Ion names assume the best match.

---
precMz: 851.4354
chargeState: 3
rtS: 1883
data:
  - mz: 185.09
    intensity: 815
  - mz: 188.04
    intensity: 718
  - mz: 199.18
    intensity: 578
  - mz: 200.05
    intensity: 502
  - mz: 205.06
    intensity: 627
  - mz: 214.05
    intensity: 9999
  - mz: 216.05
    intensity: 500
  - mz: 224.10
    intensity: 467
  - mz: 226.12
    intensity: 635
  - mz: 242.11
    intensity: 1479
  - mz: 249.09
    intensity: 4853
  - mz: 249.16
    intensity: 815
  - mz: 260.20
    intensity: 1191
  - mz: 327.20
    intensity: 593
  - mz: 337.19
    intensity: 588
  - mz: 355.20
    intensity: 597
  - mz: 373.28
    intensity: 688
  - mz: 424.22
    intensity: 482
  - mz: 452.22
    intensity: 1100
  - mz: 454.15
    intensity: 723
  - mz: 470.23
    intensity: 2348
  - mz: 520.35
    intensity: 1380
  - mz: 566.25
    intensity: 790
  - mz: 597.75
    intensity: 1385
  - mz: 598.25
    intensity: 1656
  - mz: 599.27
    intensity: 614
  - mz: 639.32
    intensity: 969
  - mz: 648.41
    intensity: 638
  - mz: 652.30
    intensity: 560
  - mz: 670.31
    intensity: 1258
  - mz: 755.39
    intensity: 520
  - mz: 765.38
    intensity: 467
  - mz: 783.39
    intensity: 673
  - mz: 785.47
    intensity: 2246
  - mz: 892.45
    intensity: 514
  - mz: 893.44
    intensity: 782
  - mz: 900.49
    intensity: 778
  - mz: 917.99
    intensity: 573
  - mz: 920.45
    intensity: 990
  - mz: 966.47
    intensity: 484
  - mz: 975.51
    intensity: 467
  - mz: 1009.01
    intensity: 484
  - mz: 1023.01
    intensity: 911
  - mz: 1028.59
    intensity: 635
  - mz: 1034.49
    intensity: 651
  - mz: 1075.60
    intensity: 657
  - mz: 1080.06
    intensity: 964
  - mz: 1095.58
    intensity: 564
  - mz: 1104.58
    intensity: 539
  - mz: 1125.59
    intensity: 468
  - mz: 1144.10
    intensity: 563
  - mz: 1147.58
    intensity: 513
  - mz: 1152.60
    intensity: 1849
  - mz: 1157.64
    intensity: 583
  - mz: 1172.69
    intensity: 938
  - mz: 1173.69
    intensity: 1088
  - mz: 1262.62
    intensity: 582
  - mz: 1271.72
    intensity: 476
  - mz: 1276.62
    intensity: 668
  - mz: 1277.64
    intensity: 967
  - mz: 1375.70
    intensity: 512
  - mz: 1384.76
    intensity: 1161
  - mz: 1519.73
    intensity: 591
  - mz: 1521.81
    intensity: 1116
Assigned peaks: y2 at 260.20; y3 at 373.28; y4 at 520.35; y5 at 648.41; y6 at 785.47; y7 at 900.49; y8 at 1028.59; y9 at 1157.64; y11 at 1384.76; y12 at 1521.81; y15++ at 917.99; y16++ at 975.51; y20++ at 1152.60; b2 at 249.09; y19-NH3++ at 1095.58; y20-NH3++ at 1144.10; b2-CH4SO at 185.09; internal-PGS-H2O at 224.10; internal-PGS at 242.11; internal-PGSL at 355.20; internal-PGSLD at 470.23; internal-PGSLDE at 599.27
Putative IDs:
#1 TM(+15.99)PGSLDEALHNLEKDHQFLLK (0.99)
Intensity explained: 39%
Bonds covered: 13 of 21
Organism: Nitrospira moscoviensis
Observed mass: 2551.284 Da
Order not fixed by the main ion series: T1-M2, P3-L6, E8-L10, N12-L13, L21-K22

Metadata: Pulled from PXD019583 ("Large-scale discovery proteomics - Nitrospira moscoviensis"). Sample source (organism): Nitrospira moscoviensis. Recorded for this sample: strain: M-1; genome: NZ_CP011801.1; material: cells; medium: NOB mineral salts medium with nitrite; setting: membrane bioreactor, steady state; extract: membrane protein fraction (DDM solubilised). The digest was prepared with trypsin. MS/MS acquired on Q Exactive.